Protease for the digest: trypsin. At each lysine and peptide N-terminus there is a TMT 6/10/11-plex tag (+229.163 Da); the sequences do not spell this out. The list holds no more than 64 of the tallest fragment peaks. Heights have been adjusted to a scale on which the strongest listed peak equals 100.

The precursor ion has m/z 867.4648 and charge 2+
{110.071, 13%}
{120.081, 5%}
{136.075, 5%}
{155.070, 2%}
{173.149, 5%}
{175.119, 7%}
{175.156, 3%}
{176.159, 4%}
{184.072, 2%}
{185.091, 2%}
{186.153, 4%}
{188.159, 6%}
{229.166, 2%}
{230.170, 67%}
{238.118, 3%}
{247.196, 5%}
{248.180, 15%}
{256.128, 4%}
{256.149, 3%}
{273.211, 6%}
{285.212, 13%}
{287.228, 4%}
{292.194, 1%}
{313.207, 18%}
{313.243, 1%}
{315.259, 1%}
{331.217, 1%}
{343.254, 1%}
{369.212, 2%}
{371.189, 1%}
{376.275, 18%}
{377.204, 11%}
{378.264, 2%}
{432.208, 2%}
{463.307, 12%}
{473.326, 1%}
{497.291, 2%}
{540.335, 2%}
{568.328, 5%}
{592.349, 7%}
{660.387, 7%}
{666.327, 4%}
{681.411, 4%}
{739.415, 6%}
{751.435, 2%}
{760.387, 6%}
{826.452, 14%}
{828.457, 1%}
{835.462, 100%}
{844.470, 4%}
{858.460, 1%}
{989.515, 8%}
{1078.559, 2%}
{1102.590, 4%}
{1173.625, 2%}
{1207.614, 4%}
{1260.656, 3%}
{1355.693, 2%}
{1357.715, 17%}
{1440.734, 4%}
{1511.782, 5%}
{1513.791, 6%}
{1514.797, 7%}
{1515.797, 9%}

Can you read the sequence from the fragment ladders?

From precursor m/z 867.4648 and charge 2+, the neutral mass comes to 1732.915 Da.

y ladder as read from the C-terminus, with water plus a proton (19.018) as the base:
y1 376.275: +357.257 = K(+229.16)
y2 463.307: +87.032 = S
y3 592.349: +129.042 = E
y4 739.415: +147.066 = F
y5 826.452: +87.037 = S
y6 989.515: +163.063 = Y
y7 1102.590: +113.075 = L/I
y8 1173.625: +71.035 = A
y9 1260.656: +87.031 = S
y10 1357.715: +97.059 = P
Final y -> MH+: 376.21 = M(+15.99) with the terminal +229.16

The peptide M[Oxidation]PSALYSFESK is the match, with a theoretical mass of 1732.911 Da. Caveat: nothing in these steps tells L from I.

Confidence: 99%
Assignments: 376.275: y(1)+, 463.307: y(2)+, 592.349: y(3)+, 739.415: y(4)+, 826.452: y(5)+, 989.515: y(6)+, 1102.590: y(7)+, 1173.625: y(8)+, 1260.656: y(9)+, 1357.715: y(10)+, 377.204: b(1)+, 497.291: b(3)-CH4SO+, 568.328: b(4)-CH4SO+, 681.411: b(5)-CH4SO+, 844.470: b(6)-CH4SO+, 1207.614: b(9)-CH4SO+, 835.462: prec-CH4SO++, 858.460: prec-H2O++, 238.118: internal PSA-H2O, 256.128: internal PSA, 369.212: internal PSAL, 120.081: Imm-F, 136.075: Imm-Y, 230.170: whole tag